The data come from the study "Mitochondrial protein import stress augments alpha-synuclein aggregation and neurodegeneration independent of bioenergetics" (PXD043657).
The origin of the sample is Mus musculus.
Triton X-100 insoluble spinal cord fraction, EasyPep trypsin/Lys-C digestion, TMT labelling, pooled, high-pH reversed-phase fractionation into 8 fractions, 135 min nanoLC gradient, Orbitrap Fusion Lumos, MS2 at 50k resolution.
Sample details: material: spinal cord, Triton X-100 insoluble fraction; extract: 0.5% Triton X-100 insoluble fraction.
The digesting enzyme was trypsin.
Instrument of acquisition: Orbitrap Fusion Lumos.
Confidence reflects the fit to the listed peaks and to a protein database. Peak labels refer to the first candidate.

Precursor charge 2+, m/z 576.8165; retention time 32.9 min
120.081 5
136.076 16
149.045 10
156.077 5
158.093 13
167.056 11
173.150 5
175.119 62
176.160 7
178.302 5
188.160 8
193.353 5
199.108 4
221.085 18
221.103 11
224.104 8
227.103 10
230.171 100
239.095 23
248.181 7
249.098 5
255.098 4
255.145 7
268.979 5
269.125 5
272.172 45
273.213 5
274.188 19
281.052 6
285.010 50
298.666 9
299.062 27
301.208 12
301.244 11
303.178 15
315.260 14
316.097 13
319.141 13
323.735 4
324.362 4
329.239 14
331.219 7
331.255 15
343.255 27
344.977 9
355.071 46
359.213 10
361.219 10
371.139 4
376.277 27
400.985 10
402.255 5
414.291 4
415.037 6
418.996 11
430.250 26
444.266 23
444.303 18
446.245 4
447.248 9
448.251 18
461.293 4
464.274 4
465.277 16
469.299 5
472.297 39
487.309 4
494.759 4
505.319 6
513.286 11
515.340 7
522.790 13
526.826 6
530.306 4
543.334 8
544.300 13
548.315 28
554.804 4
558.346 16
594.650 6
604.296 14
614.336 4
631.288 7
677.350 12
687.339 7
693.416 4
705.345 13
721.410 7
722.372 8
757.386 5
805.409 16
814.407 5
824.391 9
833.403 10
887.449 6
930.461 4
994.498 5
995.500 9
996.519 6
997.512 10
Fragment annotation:
m/z 136.076: imm. Y
m/z 158.093: y1-17
m/z 175.119: y1
m/z 230.171: cleaved tag
m/z 301.244: a1
m/z 303.178: y2
m/z 329.239: b1
m/z 469.299: b3-18
m/z 487.309: b3
m/z 558.346: b4
m/z 693.416: a5
m/z 721.410: b5
m/z 824.391: y7
First choice: [TMT6plex]-VGTAYEQR (0.90)
Mods: a TMT 6/10/11-plex tag on the N-terminus | Precursor error: +4.0 ppm | From protein: WD repeat-containing protein WRAP73 (Wrap73, Q9JM98) | Position in protein: 449-456 | Protein's organism: Mus musculus | Neutral mass: 1151.618 Da